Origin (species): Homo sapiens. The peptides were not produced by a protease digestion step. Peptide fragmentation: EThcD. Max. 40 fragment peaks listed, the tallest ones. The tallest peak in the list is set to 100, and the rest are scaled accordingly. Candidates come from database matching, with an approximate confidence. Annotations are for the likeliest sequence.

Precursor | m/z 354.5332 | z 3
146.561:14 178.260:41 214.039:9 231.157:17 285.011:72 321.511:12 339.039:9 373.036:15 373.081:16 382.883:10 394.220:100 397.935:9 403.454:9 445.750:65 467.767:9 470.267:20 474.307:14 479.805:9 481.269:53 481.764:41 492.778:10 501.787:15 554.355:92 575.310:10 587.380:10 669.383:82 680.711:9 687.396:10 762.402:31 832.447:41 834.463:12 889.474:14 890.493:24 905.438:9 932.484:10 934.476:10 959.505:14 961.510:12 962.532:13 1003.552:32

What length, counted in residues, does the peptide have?
9 residues.

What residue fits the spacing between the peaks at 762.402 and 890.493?
Gap 128.091: lysine (K), residue mass 128.095.

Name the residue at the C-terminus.
V (valine).

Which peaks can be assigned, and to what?
554.36 is z5, 669.38 is z6, 832.45 is z7, 889.47 is z8, 231.16 is c2, 394.22 is c3, 762.40 is c6, 890.49 is c7, 445.75 is c7 2+, 481.27 is c8 2+

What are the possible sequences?
1) RGYDRPKAV (very strong)

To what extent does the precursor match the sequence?
Against the calculated m/z of 354.5332, the error is 0.0 ppm.

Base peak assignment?
m/z 394.220 is identified as c3, representing the first 3 residues (RGY), charge 1+.

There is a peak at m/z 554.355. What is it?
m/z 554.355: z5, the last 5 residues (RPKAV), charge 1+.

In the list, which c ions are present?
c2, c3, c6, c7 and c8.